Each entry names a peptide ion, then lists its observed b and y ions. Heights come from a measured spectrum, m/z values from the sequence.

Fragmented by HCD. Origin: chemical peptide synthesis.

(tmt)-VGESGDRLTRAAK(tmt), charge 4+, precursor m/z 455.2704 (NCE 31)
329.2386 0.07 <b1>; 348.8995 0.70 <y7(3+)>; 376.2757 0.18 <y1>; 386.2601 0.15 <b2>; 387.2418 0.30 <y8(3+)>;
388.2530 0.07 <y5(2+)>; 406.2490 0.04 <y9(3+)>; 434.2439 0.12 <b10(3+)>; 435.2596 1.00 <y10(3+)>; 444.7950 0.25 <y6(2+)>;
447.3128 0.10 <y2>; 457.9229 0.02 <b11(3+)>; 465.7458 0.09 <b7(2+)>; 481.6020 0.04 <b12(3+)>; 497.2810 0.09 <y12(3+)>;
515.3027 0.51 <b3>; 518.3500 0.11 <y3>; 522.8456 0.02 <y7(2+)>; 602.3347 0.05 <b4>; 659.3562 0.09 <b5>;
774.3831 0.17 <b6>

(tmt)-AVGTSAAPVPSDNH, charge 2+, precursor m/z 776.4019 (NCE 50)
156.0768 1.00 <y1>; 270.1197 0.12 <y2>; 301.2073 0.94 <b1>; 400.2757 0.49 <b2>; 457.2972 0.36 <b3>;
472.1786 0.05 <y4>; 558.3448 0.49 <b4>; 569.2314 0.04 <y5>; 645.3769 0.87 <b5>; 716.4140 0.55 <b6>;
787.4511 0.20 <b7>

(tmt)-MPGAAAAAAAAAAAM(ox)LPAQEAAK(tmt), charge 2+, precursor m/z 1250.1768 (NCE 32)
361.2107 0.71 <b1>; 376.2757 0.33 <y1>; 447.3128 0.16 <y2>; 458.2635 0.03 <b2>; 515.2849 0.04 <b3>;
518.3500 0.23 <y3>; 586.3220 0.12 <b4>; 647.3926 0.11 <y4>; 657.3591 0.20 <b5>; 728.3962 0.26 <b6>;
775.4511 0.11 <y5>; 799.4333 0.27 <b7>; 870.4705 0.34 <b8>; 941.5076 0.34 <b9>; 943.5410 1.00 <y7>;
1012.5447 0.35 <b10>; 1056.6251 0.22 <y8>; 1070.0751 0.18 <y22(2+)>; 1083.5818 0.31 <b11>; 1154.6189 0.28 <b12>;
1203.6605 0.09 <y9>; 1225.6560 0.19 <b13>; 1274.6976 0.15 <y10>; 1296.6931 0.16 <b14>; 1345.7347 0.14 <y11>;
1416.7719 0.10 <y12>; 1443.7285 0.07 <b15>; 1487.8090 0.09 <y13>; 1556.8126 0.09 <b16>; 1558.8461 0.06 <y14>;
1629.8832 0.06 <y15>

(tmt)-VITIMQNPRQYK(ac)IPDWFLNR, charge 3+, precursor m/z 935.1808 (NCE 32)
175.1190 0.25 <y1>; 289.1619 0.03 <y2>; 329.2386 0.49 <b1>; 402.2459 0.03 <y3>; 442.3227 0.19 <b2>;
474.2403 0.04 <y7(2+)>; 543.3704 0.12 <b3>; 549.3143 0.04 <y4>; 641.8788 0.04 <b9(2+)>; 656.4544 0.12 <b4>;
735.3937 1.00 <y5>; 787.4949 0.09 <b5>; 872.4925 0.22 <b12(2+)>; 887.9730 0.08 <y13(2+)>; 915.5535 0.11 <b6>;
929.0345 0.33 <b13(2+)>; 947.4734 0.22 <y7>; 1029.5964 0.11 <b7>; 1035.0743 0.59 <b15(2+)>; 1128.1140 0.04 <b16(2+)>;
1181.6099 0.07 <y18(2+)>; 1230.6630 0.04 <y9>; 1238.1519 0.10 <y19(2+)>; 1315.2118 0.04 <b19(2+)>; 1393.7263 0.05 <y10>

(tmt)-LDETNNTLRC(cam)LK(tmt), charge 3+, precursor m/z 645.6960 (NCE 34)
343.2543 0.38 <b1>; 376.2757 0.69 <y1>; 458.2812 0.88 <b2>; 459.7914 0.19 <y5(2+)>; 489.3598 0.31 <y2>;
510.3153 0.12 <y6(2+)>; 567.3367 0.12 <y7(2+)>; 587.3238 0.44 <b3>; 624.3582 0.25 <y8(2+)>; 643.8488 0.31 <b9(2+)>;
649.3904 0.88 <y3>; 674.8821 0.56 <y9(2+)>; 688.3715 0.19 <b4>; 723.8641 0.12 <b10(2+)>; 739.4034 1.00 <y10(2+)>;
780.4061 0.06 <b11(2+)>; 796.9168 0.56 <y11(2+)>; 802.4144 0.25 <b5>; 916.4573 0.19 <b6>; 1017.5050 0.06 <b7>

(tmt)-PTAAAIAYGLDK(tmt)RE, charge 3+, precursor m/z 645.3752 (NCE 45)
148.0604 0.03 <y1>; 304.1616 0.07 <y2>; 331.2133 0.68 <y3(2+)>; 428.2707 0.17 <b2>; 473.7796 0.03 <y6(2+)>;
499.3078 0.33 <b3>; 555.3113 0.03 <y7(2+)>; 570.3448 0.67 <b4>; 590.8298 0.03 <y8(2+)>; 641.3820 1.00 <b5>;
661.4194 0.49 <y3>; 682.8904 0.02 <y10(2+)>; 753.9275 0.02 <y12(2+)>; 754.4661 0.26 <b6>; 776.4464 0.02 <y4>;
825.5032 0.17 <b7>; 946.5519 0.07 <y6>; 988.5665 0.03 <b8>; 1045.5880 0.03 <b9>; 1109.6152 0.07 <y7>;
1180.6523 0.09 <y8>; 1273.6990 0.03 <b11>; 1293.7365 0.04 <y9>; 1364.7736 0.05 <y10>

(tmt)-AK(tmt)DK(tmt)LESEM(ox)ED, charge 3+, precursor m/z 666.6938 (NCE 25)
134.0448 0.02 <y1>; 263.0874 0.07 <y2>; 301.2073 0.02 <b1>; 329.7362 0.09 <b2(2+)>; 387.2497 1.00 <b3(2+)>;
410.1228 0.11 <y3>; 565.8787 0.07 <b4(2+)>; 626.1974 0.07 <y5>; 686.9420 0.36 <b6(2+)>; 730.4580 0.04 <b7(2+)>;
794.9793 0.16 <b8(2+)>; 868.4970 0.12 <b9(2+)>; 1225.5819 0.14 <y8>

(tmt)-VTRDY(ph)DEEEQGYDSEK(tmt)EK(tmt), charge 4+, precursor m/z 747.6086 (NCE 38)
293.6974 0.09 <b3(2+)>; 329.2386 0.10 <b1>; 351.2108 0.34 <b4(2+)>; 376.2757 0.38 <y1>; 431.7917 0.19 <y3(2+)>;
496.3130 0.11 <y4(2+)>; 505.3183 0.12 <y2>; 530.2391 0.85 <b6(2+)>; 539.8290 1.00 <y5(2+)>; 594.7604 0.22 <b7(2+)>;
597.3425 0.22 <y6(2+)>; 659.2817 0.22 <b8(2+)>; 678.8742 0.16 <y7(2+)>; 707.3849 0.68 <y8(2+)>; 723.8030 0.27 <b9(2+)>;
771.4142 0.19 <y9(2+)>; 787.8323 0.25 <b10(2+)>; 816.3430 0.24 <b11(2+)>; 835.9355 0.22 <y10(2+)>; 900.4568 0.21 <y11(2+)>;
944.4440 0.73 <b5>; 955.3882 0.32 <b13(2+)>; 964.9781 0.27 <y12(2+)>

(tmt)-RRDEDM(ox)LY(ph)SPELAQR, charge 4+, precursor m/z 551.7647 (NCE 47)
175.1190 0.55 <y1>; 219.8046 0.07 <b3(3+)>; 262.8188 0.04 <b4(3+)>; 271.6898 0.06 <b2(2+)>; 301.1612 0.90 <b5(3+)>;
303.1775 0.18 <y2>; 350.1729 0.38 <b6(3+)>; 357.2007 0.25 <y6(2+)>; 374.2146 0.50 <y3>; 386.2713 0.06 <b1>;
387.8676 0.10 <b7(3+)>; 393.7246 0.13 <b4(2+)>; 451.2381 1.00 <b5(2+)>; 487.2987 0.66 <y4>; 524.7558 0.35 <b6(2+)>;
542.3724 0.03 <b2>; 581.2979 0.14 <b7(2+)>; 616.3413 0.22 <y5>; 702.8127 0.04 <b8(2+)>; 713.3940 0.19 <y6>;
800.4261 0.07 <y7>

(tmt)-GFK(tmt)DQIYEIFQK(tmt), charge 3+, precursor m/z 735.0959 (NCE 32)
287.1917 0.02 <b1>; 326.2050 0.02 <y3(2+)>; 376.2757 0.22 <y1>; 396.2626 0.03 <b3(2+)>; 434.2601 0.02 <b2>;
453.7761 0.96 <b4(2+)>; 504.3343 0.26 <y2>; 517.8054 0.32 <b5(2+)>; 574.3474 0.47 <b6(2+)>; 651.4027 0.52 <y3>;
655.8791 0.39 <b7(2+)>; 706.8848 0.07 <y9(2+)>; 720.4004 1.00 <b8(2+)>; 764.4868 0.28 <y4>; 776.9424 0.50 <b9(2+)>;
850.4766 0.21 <b10(2+)>; 885.5137 0.02 <y10(2+)>; 893.5294 0.22 <y5>; 906.5449 0.04 <b4>; 914.5059 0.11 <b11(2+)>;
1034.6035 0.03 <b5>; 1056.5928 0.25 <y6>; 1147.6876 0.04 <b6>; 1169.6768 0.05 <y7>; 1297.7354 0.18 <y8>;
1310.7509 0.03 <b7>; 1412.7623 0.02 <y9>; 1439.7935 0.04 <b8>; 1552.8776 0.03 <b9>

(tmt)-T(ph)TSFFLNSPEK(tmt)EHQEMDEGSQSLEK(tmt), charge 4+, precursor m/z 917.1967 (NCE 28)
376.2757 1.00 <y1>; 411.1842 0.12 <b1>; 417.2502 0.04 <y5(2+)>; 505.3183 0.76 <y2>; 512.2319 0.07 <b2>;
618.4024 0.50 <y3>; 686.3430 0.14 <b13(3+)>; 705.4344 0.84 <y4>; 729.0292 0.25 <b14(3+)>; 741.3532 0.03 <y11(2+)>;
746.3323 0.07 <b4>; 772.0434 0.36 <b15(3+)>; 805.3825 0.03 <y12(2+)>; 815.7236 0.19 <b16(3+)>; 820.4090 0.09 <y17(3+)>;
833.4930 0.20 <y5>; 849.4197 0.05 <y18(3+)>; 854.0659 0.46 <b17(3+)>; 873.9119 0.03 <y13(2+)>; 887.4340 0.06 <y19(3+)>;
897.0801 0.22 <b18(3+)>; 916.0872 0.19 <b19(3+)>; 920.5250 0.16 <y6>; 945.0979 0.12 <b20(3+)>; 960.4814 0.11 <b12(2+)>;
977.5465 0.23 <y7>; 987.7841 0.24 <b21(3+)>; 1006.4848 0.08 <b6>; 1016.7948 0.15 <b22(3+)>; 1029.0109 0.11 <b13(2+)>;
1054.4895 0.06 <b23(3+)>; 1106.5891 0.12 <y8>; 1120.5277 0.04 <b7>; 1221.6160 0.13 <y9>; 1230.1099 0.17 <y17(2+)>;
1273.6259 0.05 <y18(2+)>; 1352.6565 0.06 <y10>